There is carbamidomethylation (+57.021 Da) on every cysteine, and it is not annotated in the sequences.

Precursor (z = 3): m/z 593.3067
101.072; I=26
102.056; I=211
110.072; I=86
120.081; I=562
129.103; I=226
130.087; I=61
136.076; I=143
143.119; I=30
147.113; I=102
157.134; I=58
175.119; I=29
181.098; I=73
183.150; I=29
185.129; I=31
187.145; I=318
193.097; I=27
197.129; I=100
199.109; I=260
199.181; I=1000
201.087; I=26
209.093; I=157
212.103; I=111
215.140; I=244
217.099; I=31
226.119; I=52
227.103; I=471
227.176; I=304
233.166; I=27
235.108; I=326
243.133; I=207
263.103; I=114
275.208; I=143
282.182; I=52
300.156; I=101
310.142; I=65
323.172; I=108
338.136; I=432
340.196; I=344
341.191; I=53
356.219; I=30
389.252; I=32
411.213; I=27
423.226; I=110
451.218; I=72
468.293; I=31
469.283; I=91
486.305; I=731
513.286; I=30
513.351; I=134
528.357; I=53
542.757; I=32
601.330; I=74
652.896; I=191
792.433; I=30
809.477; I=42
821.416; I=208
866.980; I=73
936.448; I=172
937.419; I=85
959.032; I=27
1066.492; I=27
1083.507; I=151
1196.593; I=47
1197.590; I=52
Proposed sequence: LIEPELFDGYDPNKK [0.99]
Mods: none | Chemical formula: C82H124N18O26 | Theoretical neutral mass: 1776.8934 Da | Intensity explained: 72% | Cleavages seen: 11 of 14 | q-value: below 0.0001 | Residues whose order the peaks leave open: P4-E5, G9-Y10
Peak annotations: 102.056 = immonium E, 120.081 = immonium F, 129.103 = y1-H2O, 130.087 = y1-NH3, 136.076 = immonium Y, 147.113 = y1, 199.109 = EP-CO internal, 199.181 = a2, 209.093 = EP-H2O internal, 212.103 = PN internal, 215.140 = IE-CO internal, 227.103 = EP internal, 227.176 = b2, 235.108 = FD-CO internal, 243.133 = IE internal, 263.103 = FD internal, 275.208 = y2, 340.196 = PNK internal, 356.219 = b3, 389.252 = y3, 411.213 = y7²⁺, 468.293 = y4-H2O, 469.283 = y4-NH3, 486.305 = y4, 601.330 = y5, 821.416 = y7, 936.448 = y8, 1066.492 = y9-NH3, 1083.507 = y9, 1196.593 = y10, 1197.590 = y10+i

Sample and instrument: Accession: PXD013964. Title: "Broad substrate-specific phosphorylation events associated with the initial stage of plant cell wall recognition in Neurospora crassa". The sample is from Neurospora crassa. Sample details: strain: FGSC 2489; genotype: wild type; medium: Vogel's salts, pre-grown on 2% sucrose; treatment: cellobiose; dose: 0.5%; time: 2 minute. Protein cleavage by trypsin. Measurements were performed with Q Exactive as the instrument.